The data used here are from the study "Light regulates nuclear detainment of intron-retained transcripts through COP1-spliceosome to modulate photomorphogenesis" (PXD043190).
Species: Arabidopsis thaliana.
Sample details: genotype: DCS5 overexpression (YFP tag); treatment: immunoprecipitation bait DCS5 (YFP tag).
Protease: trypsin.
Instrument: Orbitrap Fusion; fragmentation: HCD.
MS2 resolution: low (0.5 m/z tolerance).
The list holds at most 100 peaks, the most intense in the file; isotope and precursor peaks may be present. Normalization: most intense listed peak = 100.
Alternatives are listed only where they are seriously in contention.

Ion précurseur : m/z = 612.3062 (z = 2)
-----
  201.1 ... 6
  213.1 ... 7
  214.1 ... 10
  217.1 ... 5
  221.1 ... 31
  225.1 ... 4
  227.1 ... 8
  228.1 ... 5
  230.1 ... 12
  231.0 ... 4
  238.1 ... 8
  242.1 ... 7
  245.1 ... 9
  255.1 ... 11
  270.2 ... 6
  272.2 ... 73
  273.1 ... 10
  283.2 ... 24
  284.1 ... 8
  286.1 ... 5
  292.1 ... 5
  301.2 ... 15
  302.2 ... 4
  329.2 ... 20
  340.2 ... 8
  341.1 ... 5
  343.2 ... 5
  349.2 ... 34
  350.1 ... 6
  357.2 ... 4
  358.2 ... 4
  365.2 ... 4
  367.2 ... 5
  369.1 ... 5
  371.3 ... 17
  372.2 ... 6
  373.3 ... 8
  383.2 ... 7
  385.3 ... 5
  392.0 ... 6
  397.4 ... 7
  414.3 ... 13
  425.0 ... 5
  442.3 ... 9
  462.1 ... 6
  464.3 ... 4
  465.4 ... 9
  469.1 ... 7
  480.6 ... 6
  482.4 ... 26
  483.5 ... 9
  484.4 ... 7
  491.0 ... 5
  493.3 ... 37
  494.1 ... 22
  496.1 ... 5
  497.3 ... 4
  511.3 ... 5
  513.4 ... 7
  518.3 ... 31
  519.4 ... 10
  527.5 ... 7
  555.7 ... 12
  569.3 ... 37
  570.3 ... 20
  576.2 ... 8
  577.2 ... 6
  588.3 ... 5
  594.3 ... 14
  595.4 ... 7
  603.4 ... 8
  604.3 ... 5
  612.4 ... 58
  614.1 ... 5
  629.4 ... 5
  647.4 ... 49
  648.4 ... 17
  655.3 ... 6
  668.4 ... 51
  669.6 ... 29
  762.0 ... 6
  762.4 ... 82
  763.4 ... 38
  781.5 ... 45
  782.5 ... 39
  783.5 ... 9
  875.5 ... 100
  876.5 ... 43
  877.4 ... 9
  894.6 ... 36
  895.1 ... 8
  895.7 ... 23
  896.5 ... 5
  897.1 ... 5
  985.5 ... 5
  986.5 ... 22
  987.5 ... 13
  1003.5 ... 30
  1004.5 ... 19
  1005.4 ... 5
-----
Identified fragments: 272.2 (y2 +PR), 371.3 (y3 +V), 518.3 (y4 +F), 647.4 (y5 +E), 762.4 (y6 +D), 875.5 (y7 +L), 1003.5 (y8 +Q), 221.1 (b2 +GY), 349.2 (b3 +Q), 255.1 (y2-NH3), 629.4 (y5-H2O), 985.5 (y8-H2O), 986.5 (y8-NH3), 350.1 (b3 iso1), 372.2 (y3 iso1), 519.4 (y4 iso1), 648.4 (y5 iso1), 763.4 (y6 iso1), 876.5 (y7 iso1), 987.5 (y8-NH3 iso1), 1004.5 (y8 iso1)
Putative peptide: GYQLDEFVPR - confident
PTMs: none
Molecular formula: C56H82N14O17
Theoretical neutral mass: 1222.5982 Da
Precursor error: -0.3 ppm
Explained intensity: 41%
Backbone bonds with an ion: 7 of 9
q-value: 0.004
Cleavage: one end was not made by the enzyme